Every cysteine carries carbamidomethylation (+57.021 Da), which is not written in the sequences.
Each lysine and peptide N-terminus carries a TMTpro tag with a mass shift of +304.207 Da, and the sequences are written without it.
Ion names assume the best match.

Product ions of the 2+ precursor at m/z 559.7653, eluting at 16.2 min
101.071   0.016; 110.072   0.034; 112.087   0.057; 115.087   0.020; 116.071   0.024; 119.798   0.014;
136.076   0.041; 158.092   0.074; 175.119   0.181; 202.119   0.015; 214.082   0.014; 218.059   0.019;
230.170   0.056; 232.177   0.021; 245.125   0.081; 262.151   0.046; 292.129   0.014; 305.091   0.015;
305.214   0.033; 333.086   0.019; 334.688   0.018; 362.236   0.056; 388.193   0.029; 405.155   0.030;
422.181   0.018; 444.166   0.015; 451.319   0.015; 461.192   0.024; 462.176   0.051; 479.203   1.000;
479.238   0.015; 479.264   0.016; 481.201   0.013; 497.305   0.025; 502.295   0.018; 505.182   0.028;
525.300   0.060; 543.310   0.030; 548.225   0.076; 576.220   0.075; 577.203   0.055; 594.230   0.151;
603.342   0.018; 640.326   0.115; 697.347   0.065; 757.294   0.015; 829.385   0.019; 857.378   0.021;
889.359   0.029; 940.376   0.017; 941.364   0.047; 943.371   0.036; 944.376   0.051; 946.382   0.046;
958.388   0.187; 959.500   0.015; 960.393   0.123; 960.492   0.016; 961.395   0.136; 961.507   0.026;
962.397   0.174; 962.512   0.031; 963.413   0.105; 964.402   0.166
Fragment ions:
imm(R-NH3)	112.09
imm(Y)	136.08
y1-NH3	158.09
y1	175.12
internal GC	218.06
y2-NH3	245.13
y2	262.15
internal GCS	305.09
cleaved tag	305.21
internal N(+0.98)GC	333.09
b1	362.24
y3-NH3	405.16
y3	422.18
y4-H2O	461.19
y4-NH3	462.18
y4	479.20
a2	497.31
b2	525.30
y5-H2O	576.22
y5-NH3	577.20
y5	594.23
b3	640.33
b4	697.35
y6	757.29
a5	829.39
b5	857.38
First choice: GYN(+0.98)GCSR
Match confidence: confident
Runners-up: nothing close
Formula: C39[13C]7H72N12[15N]2O16S | Precursor mass error: +1.2 ppm | Intensity explained: 58% | Order not shown by the fragments: none

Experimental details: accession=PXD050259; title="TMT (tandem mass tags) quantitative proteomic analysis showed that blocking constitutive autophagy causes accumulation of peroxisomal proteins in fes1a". Sample source (organism): Arabidopsis thaliana. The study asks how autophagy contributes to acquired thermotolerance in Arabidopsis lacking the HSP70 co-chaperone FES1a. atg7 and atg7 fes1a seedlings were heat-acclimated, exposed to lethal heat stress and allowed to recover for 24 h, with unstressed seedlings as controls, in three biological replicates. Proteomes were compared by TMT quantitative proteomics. Conditions of this sample: material: seedlings; medium: MS solid medium. Digestion: trypsin. Instrument: Q Exactive HF, HCD.